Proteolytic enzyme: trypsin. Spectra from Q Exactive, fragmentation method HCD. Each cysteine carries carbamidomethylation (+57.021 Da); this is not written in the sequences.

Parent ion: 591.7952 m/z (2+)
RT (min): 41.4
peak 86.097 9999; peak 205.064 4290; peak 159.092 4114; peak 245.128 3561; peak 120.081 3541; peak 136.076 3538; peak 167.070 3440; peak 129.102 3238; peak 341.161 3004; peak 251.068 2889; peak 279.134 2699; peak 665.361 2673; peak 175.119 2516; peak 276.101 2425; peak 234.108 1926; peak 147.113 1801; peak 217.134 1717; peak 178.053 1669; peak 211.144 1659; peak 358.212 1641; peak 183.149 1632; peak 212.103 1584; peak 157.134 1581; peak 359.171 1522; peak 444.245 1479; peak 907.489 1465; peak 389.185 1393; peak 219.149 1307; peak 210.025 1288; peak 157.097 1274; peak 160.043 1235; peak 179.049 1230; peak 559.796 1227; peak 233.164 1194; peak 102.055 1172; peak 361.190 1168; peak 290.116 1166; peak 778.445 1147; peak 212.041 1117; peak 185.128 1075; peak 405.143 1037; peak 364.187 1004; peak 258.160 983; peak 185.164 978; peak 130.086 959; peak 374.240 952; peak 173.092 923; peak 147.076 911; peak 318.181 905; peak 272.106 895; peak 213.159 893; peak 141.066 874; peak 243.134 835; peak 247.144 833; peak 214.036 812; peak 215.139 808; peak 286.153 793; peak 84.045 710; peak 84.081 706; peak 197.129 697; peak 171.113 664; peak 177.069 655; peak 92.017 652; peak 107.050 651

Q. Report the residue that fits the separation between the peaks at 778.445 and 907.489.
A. The gap comes to 129.044. The residue that fits is glutamate (E), residue mass 129.043.

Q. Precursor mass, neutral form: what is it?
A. Evaluating 2 × (m/z − 1.00728) gives 1181.576 Da.

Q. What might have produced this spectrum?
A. M[+15.9949]GAEIYQNLK
How sure: 99%

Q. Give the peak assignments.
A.
147.113 y1
374.240 y3
665.361 y5
778.445 y6
907.489 y7
205.064 b2
276.101 b3
405.143 b4
129.102 y1-H2O
130.086 y1-NH3
141.066 b2-CH4SO
212.103 b3-CH4SO
177.069 a2
559.796 precursor-CH4SO²⁺
84.045 imm. E-H2O
84.081 imm. K-NH3
86.097 imm. L/I
102.055 imm. E
136.076 imm. Y

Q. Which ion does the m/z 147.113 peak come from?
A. The annotation at m/z 147.113 is y1, which stands for the last residue (K), charge 1+.

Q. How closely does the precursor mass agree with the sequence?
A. Theory gives m/z 591.7948; the error is then +0.7 ppm.